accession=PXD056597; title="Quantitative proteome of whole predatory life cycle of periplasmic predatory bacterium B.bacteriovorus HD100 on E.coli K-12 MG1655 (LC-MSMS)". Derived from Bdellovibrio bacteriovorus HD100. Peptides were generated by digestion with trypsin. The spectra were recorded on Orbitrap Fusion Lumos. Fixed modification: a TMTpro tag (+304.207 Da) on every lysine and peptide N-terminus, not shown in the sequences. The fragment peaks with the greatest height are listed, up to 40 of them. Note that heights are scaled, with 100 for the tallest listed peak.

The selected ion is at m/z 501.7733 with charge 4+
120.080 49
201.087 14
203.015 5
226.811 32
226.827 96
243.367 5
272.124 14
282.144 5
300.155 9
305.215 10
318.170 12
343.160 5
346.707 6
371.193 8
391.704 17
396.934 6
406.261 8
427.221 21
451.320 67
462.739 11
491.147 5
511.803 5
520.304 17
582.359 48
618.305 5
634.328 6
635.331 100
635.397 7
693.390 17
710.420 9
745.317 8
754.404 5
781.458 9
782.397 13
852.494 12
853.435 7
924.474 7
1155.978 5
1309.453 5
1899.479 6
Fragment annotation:
120.080: Imm-F
201.087: internal-AE
272.124: internal-AAE
282.144: internal-AEV-18
300.155: internal-AEV
305.215: cleaved tag
371.193: internal-AAEV
406.261: b1
451.320: y1
520.304: b2
582.359: y2
618.305: b3-17
635.331: b3
693.390: y3-17
710.420: y3
754.404: a4
781.458: y4
782.397: b4
852.494: y5
853.435: b5
924.474: b6
Interpretation: TNDFAAEVAAQMK (confidence 99%)
PTMs: only the fixed ones
Molecular formula: C75[13C]14H144N18[15N]4O27S
Mass error: -0.1 ppm
Share of listed intensity explained: 63%
Bonds covered: 11 of 12
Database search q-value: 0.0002
Source protein: Elongation factor Ts (tsf, P61331)
Residues: 294-306